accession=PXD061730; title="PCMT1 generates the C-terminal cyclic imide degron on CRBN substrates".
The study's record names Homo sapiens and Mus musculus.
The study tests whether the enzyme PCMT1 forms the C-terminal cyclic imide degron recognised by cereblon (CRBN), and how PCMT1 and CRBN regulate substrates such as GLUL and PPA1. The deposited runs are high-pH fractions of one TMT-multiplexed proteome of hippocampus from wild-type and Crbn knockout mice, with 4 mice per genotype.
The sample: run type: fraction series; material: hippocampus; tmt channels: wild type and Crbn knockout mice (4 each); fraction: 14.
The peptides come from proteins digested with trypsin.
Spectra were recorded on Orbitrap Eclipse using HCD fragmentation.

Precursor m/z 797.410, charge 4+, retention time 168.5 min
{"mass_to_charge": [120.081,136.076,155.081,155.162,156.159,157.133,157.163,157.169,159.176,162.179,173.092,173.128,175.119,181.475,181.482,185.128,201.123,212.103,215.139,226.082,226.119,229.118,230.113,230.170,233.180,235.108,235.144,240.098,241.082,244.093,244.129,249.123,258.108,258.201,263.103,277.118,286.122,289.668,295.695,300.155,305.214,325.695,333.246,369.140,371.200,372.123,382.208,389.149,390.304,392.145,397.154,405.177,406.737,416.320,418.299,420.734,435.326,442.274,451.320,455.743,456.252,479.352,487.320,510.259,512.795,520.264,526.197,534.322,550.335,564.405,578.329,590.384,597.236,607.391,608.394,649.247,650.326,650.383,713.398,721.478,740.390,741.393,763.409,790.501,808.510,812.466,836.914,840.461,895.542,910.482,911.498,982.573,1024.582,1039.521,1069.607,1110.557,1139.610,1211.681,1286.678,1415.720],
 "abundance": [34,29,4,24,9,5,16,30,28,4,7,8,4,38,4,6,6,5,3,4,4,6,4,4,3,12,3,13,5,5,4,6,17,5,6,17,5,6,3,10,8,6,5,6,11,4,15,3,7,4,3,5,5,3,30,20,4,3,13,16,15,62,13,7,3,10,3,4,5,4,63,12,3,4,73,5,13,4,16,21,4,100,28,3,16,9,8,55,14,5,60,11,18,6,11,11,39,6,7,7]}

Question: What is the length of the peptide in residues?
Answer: Peptide length = 23 residues.

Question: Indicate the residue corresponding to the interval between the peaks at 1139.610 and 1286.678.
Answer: For a gap of 147.068, the match is phenylalanine (F), with residue mass 147.068.

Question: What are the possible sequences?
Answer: (tmtpro)-LC(cam)YVALDFEQEMATVASSSSLEK(tmtpro), 0.99

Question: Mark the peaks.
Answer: immonium F at 120.081, immonium Y at 136.076, int(ALD) at 300.155, whole tag at 305.214, int(QEM) at 389.149, a1 at 390.304, int(DFE) at 392.145, int(FEQ) at 405.177, b1 at 418.299, y1 at 451.320, a2 at 550.335, b2 at 578.329, a3 at 713.398, b3 at 741.393, a4 at 812.466, b4 at 840.461, b5 at 911.498, b6 at 1024.582, b7 at 1139.610, y9 at 1211.681, b8 at 1286.678, b9 at 1415.720

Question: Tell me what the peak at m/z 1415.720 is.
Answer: The ion b9 gives the peak at m/z 1415.720; it corresponds to the first 9 residues (LCYVALDFE), charge 1+.